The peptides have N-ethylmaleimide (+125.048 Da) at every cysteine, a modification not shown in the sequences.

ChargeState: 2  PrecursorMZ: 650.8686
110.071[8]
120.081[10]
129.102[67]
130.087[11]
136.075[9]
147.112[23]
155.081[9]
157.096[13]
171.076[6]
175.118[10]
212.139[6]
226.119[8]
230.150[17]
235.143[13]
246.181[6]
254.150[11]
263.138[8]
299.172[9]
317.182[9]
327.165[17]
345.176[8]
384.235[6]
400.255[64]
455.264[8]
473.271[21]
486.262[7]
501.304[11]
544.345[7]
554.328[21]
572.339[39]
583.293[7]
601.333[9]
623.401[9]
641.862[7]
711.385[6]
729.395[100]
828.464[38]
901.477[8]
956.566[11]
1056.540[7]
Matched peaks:
* 147.112 = y1 +K
* 246.181 = y2 +V
* 400.255 = y4 +PG
* 501.304 = y5 +T
* 729.395 = y7 +PM
* 828.464 = y8 +V
* 956.566 = y9 +K
* 601.333 = y12 2+ +GST
* 157.096 = b2 +VG
* 345.176 = b4 +ST
* 473.271 = b5 +K
* 572.339 = b6 +V
* 901.477 = b9 +PMT
* 130.087 = y1-NH3
* 711.385 = y7-H2O
* 226.119 = b3-H2O
* 327.165 = b4-H2O
* 455.264 = b5-H2O
* 554.328 = b6-H2O
* 129.102 = a2
* 317.182 = a4
* 544.345 = a6
* 641.862 = p-H2O 2+
* 155.081 = PG internal
* 212.139 = TK-H2O internal
* 230.150 = TK internal
* 254.150 = PGV internal
* 583.293 = PMTPGV internal
Top hit: VGSTKVPMTPGVK, secure, 99%
Mods: none | Molecular formula: C57H101N15O17S | Calculated monoisotopic mass: 1299.7221 Da | Intensity explained: 85% | Backbone bonds with an ion: 9 of 12

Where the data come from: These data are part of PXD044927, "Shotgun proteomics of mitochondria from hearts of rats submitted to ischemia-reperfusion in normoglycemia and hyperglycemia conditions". Sampled organism(s): Rattus norvegicus. Study of how hyperglycemia affects heart sensitivity to ischemia-reperfusion. Isolated rat hearts were perfused ex vivo with normoglycemic or hyperglycemic Krebs-Henseleit buffer and submitted to ischemia-reperfusion, and cardiac mitochondria were analysed by label-free shotgun proteomics. Sample conditions: material: cardiac mitochondria; treatment: ex vivo ischemia-reperfusion; medium: hyperglycemic Krebs-Henseleit buffer. Proteins were digested with trypsin. Acquisition instrument: Q Exactive HF.